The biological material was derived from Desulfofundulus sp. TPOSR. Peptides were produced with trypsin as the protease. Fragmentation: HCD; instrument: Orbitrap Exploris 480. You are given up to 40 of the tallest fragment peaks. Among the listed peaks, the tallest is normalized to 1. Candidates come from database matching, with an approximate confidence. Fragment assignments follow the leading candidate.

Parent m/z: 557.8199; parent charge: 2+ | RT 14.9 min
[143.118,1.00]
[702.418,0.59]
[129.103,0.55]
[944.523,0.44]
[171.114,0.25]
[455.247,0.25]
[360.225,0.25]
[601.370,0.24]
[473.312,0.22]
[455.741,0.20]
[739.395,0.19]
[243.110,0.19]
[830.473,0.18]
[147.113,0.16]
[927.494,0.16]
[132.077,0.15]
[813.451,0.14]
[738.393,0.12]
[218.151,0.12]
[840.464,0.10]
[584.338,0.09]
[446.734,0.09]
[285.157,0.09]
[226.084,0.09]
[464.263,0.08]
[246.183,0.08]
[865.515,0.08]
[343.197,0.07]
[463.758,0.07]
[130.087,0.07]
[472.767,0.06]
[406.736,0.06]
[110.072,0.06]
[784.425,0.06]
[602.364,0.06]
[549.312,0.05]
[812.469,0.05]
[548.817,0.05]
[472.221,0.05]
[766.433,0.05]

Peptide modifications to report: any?
Negative.

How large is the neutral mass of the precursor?
1113.625 Da. Working: subtract the proton mass 1.00728 from the m/z, then multiply by 2.

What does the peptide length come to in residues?
10 residues.

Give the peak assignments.
* 147.113 = y1 +K
* 246.183 = y2 +V
* 360.225 = y3 +N
* 473.312 = y4 +I
* 601.370 = y5 +Q
* 702.418 = y6 +T
* 830.473 = y7 +Q
* 944.523 = y8 +N
* 472.767 = y8++
* 171.114 = b2 +GI
* 285.157 = b3 +N
* 129.103 = y1-H2O
* 130.087 = y1-NH3
* 343.197 = y3-NH3
* 584.338 = y5-NH3
* 812.469 = y7-H2O
* 813.451 = y7-NH3
* 406.736 = y7-H2O++
* 927.494 = y8-NH3
* 463.758 = y8-H2O++
* 143.118 = a2
* 548.817 = prec-H2O++
* 243.110 = internal NQ
* 472.221 = internal NQTQ
* 464.263 = y8-H2O++ 13C

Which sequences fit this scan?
{"GINQTQINVK": "99%"}